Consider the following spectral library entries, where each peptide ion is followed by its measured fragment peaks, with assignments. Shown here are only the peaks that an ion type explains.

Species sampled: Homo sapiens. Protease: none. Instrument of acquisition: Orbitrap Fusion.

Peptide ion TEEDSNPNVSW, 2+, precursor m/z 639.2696
159.09, 19 "immonium W"
203.10, 53 "a_2"
205.10, 98 "y_1"
212.10, 84 "int NP"
231.10, 47 "b_2"
274.12, 7 "y_2-H2O"
292.13, 100 "y_2"
311.17, 26 "int PNV"
342.13, 7 "b_3-H2O"
360.14, 8 "b_3"
398.21, 24 "int PNVS"
475.17, 11 "b_4"
562.20, 6 "b_5"
585.27, 10 "y_5-NH3"
602.29, 9 "y_5"
658.23, 29 "b_6-H2O"
676.24, 31 "b_6"
986.41, 9 "b_9"
Estimated probability: 99%

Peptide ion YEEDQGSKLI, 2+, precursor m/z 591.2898
132.10, 7 "y_1"
136.08, 100 "immonium Y"
216.13, 8 "int SK"
244.09, 6 "int DQ"
245.19, 7 "y_2"
265.12, 72 "a_2"
273.16, 6 "int GSK"
293.11, 34 "b_2"
373.28, 10 "y_3"
386.24, 10 "int GSKL"
422.16, 5 "b_3"
517.34, 11 "y_5"
537.18, 5 "b_4"
627.38, 6 "y_6-H2O"
628.37, 13 "y_6-NH3"
645.39, 5 "y_6"
760.42, 12 "y_7"
871.45, 9 "y_8-H2O"
889.46, 26 "y_8"
1000.49, 7 "y_9-H2O"
1018.51, 15 "y_9"
1032.47, 5 "b_9-H2O"
1050.48, 6 "b_9"
Estimated probability: 99%

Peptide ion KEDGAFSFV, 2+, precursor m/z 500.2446
118.09, 20 "y_1"
120.08, 100 "immonium F"
207.11, 13 "int FS-CO"
235.11, 4 "int FS"
244.09, 6 "int DGA"
265.16, 8 "y_2"
373.14, 4 "int EDGA"
483.22, 5 "b_5-H2O"
620.31, 5 "a_6"
630.29, 6 "b_6-H2O"
648.30, 14 "b_6"
707.34, 3 "a_7"
717.32, 17 "b_7-H2O"
735.33, 15 "b_7"
882.40, 5 "b_8"
Estimated probability: 99%

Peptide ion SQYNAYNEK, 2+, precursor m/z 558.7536
129.10, 6 "y_1-H2O"
136.08, 22 "immonium Y"
147.11, 7 "y_1"
186.09, 4 "int NA"
188.10, 4 "a_2"
198.09, 4 "b_2-H2O"
199.07, 11 "b_2-NH3"
216.10, 60 "b_2"
244.09, 6 "int NE"
258.15, 11 "y_2-H2O"
276.16, 11 "y_2"
278.11, 22 "int YN"
349.15, 30 "int YNA"
373.17, 17 "y_3-NH3"
379.16, 4 "b_3"
389.15, 9 "int YNE-H2O"
390.20, 38 "y_3"
407.16, 7 "int YNE"
536.24, 7 "y_4-NH3"
553.26, 37 "y_4"
624.30, 39 "y_5"
721.32, 14 "y_6-NH3"
738.34, 50 "y_6"
883.40, 4 "y_7-H2O"
884.38, 12 "y_7-NH3"
901.41, 100 "y_7"
1011.45, 10 "y_8-H2O"
1012.44, 18 "y_8-NH3"
Estimated probability: 99%